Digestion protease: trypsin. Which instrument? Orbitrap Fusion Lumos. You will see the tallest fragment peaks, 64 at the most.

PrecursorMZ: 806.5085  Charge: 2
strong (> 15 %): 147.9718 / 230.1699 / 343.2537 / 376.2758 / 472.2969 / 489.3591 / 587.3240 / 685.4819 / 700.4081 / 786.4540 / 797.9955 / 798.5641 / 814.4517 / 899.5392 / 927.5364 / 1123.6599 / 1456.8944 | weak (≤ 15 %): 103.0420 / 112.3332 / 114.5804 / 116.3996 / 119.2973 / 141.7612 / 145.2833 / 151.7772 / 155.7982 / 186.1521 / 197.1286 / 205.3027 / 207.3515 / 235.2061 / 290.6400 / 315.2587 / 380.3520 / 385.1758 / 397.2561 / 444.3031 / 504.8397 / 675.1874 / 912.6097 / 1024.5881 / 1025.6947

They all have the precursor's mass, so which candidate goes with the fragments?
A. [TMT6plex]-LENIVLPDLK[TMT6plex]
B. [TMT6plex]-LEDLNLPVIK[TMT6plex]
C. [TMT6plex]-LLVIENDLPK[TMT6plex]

[TMT6plex]-LEDLNLPVIK[TMT6plex], candidate B. Number of matched b and y ions: 5 for A, 14 for B and 2 for C.

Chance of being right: 0.99
Marked peaks: 197.1286: internal PV; 230.1699: tag ion; 315.2587: a1; 343.2537: b1; 376.2758: y1; 444.3031: a2; 472.2969: b2; 489.3591: y2; 504.8397: y7-17^2; 587.3240: b3; 685.4819: y4; 700.4081: b4; 786.4540: a5; 797.9955: precursor-17^2; 798.5641: y5; 814.4517: b5; 899.5392: a6; 912.6097: y6; 927.5364: b6; 1024.5881: b7; 1025.6947: y7; 1123.6599: b8